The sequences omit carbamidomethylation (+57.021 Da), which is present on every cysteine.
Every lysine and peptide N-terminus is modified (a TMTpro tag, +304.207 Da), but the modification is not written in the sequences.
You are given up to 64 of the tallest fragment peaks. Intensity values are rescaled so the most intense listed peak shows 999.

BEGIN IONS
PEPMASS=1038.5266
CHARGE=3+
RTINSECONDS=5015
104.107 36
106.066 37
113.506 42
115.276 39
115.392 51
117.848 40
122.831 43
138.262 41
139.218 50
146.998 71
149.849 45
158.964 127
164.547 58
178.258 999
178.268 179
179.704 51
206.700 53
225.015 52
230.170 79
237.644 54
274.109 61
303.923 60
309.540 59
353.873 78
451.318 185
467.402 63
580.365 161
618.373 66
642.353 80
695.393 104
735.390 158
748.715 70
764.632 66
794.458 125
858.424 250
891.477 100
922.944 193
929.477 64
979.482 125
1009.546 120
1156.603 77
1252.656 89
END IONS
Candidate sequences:
1. HDKYMADMDELFSQVDEK: 0.99
Mods: only the fixed ones
Molecular formula: C118[13C]21H216N26[15N]6O43S2
Theoretical neutral mass: 3112.5667 Da
Error: -2.8 ppm
Species: Mus musculus
Neutral mass: 3112.558 Da
Explained peaks: 451.318 (y1); 580.365 (y2); 695.393 (y3); 794.458 (y4); 1009.546 (y6); 1156.603 (y7); 642.353 (b5^2+); 735.390 (b7^2+); 858.424 (b9^2+); 922.944 (b10^2+); 979.482 (b11^2+); 1252.656 (y8-NH3)

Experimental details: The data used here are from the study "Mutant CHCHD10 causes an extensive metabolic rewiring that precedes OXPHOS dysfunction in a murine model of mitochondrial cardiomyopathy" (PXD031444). organism=Mus musculus. Proteolysis was carried out with trypsin. Instrument: Orbitrap Fusion Lumos (fragmentation by HCD).